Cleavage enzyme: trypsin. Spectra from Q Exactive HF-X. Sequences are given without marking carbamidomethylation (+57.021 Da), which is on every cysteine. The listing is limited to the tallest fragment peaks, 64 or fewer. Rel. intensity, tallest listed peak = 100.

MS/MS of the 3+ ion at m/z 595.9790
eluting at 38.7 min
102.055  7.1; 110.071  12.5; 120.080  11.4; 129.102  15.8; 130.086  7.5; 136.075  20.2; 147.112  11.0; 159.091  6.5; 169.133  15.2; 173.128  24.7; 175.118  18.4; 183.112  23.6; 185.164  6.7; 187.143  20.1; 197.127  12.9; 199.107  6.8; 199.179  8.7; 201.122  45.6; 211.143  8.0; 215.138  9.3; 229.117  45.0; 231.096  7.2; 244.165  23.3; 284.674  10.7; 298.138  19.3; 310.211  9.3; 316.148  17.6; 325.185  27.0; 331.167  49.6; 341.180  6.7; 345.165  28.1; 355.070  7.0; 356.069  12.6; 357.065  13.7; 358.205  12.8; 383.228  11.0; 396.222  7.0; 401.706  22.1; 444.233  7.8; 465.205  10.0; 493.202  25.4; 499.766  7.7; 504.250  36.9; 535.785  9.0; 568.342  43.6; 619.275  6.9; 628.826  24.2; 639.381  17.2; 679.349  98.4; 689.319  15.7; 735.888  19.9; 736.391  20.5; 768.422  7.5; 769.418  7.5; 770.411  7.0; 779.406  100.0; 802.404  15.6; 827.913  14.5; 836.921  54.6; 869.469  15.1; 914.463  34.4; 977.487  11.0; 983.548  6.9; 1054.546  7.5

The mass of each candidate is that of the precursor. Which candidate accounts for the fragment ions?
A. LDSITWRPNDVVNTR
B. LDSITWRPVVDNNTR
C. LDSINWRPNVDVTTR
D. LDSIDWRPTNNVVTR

Option B.

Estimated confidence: 99%
Peaks accounted for: y13^2 (779.41) | y11^2 (679.35) | y14^2 (836.92) | a2 (201.12) | b2 (229.12) | y4 (504.25) | y8 (914.46) | y10^2 (628.83) | y12^2 M+1 (736.39) | int(IT-28) (187.14) | y12^2 (735.89) | b3-18 (298.14) | y1 (175.12) | b3 (316.15) | int(PV-28) (169.13) | y14-18^2 (827.91) | int(PV) (197.13) | int(IT) (215.14) | y9^2 (535.79) | int(TWR) (444.23) | y5 (619.28) | Imm-W (159.09)